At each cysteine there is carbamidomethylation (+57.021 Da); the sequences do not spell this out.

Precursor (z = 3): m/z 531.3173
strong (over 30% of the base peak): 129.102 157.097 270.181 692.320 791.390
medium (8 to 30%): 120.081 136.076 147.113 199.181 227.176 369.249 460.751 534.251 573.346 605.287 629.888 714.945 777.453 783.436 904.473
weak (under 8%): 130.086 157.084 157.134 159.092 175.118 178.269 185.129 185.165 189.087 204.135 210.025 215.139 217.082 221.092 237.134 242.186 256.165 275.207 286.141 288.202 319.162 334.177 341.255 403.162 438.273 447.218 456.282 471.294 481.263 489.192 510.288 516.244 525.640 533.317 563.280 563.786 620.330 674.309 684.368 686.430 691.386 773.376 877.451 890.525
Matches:
* YGLLAAILGDKTTKK (confidence 0.99)
Modifications: none
Theoretical neutral mass: 1590.9345 Da
Error: -2.8 ppm
Intensity explained: 21%
Backbone bonds with an ion: 8 of 14
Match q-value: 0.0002
Protein's organism: Mus musculus
Order not fixed by the main ion series: A5-I7, G9-T13
Matched peaks: {"129.102": "y1-H2O", "130.086": "y1-NH3", "136.076": "imm(Y)", "147.113": "y1", "221.092": "b2", "275.207": "y2", "334.177": "b3", "525.640": "prec-NH3+++", "573.346": "y11++", "629.888": "y12++", "686.430": "y13++", "714.945": "y14++", "777.453": "y7", "890.525": "y8"}

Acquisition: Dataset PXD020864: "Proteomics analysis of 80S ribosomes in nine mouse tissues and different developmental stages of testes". Species: Mus musculus. Sample conditions: material: kidney; time: adult; extract: 80S ribosome (monosome) proteins. Protein cleavage by trypsin. Instrument: Orbitrap Fusion Lumos, HCD.